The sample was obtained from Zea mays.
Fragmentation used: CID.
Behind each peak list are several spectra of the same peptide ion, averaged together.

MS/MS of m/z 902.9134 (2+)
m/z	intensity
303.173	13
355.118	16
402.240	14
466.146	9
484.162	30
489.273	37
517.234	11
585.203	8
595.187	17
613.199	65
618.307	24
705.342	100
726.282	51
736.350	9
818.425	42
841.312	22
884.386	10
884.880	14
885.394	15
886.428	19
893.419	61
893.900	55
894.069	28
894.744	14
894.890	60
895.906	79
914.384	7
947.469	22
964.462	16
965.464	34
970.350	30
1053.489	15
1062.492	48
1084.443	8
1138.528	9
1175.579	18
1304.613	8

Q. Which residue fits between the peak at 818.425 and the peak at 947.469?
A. For a gap of 129.044, the match is glutamate (E), with residue mass 129.043.

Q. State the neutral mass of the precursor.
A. 1803.812 Da, from (m/z − 1.00728) × 2.

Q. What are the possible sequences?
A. QQDEELDELSESVQR
Confidence: high
Lower-ranked matches: none found

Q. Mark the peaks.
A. 303.17 [y2] | 402.24 [y3] | 489.27 [y4] | 618.31 [y5] | 705.34 [y6] | 818.43 [y7] | 947.47 [y8] | 1062.49 [y9] | 1175.58 [y10] | 1304.61 [y11] | 355.12 [b3-17] | 484.16 [b4-17] | 613.20 [b5-17] | 726.28 [b6-17] | 841.31 [b7-17] | 970.35 [b8-17] | 893.90 [p-18^2]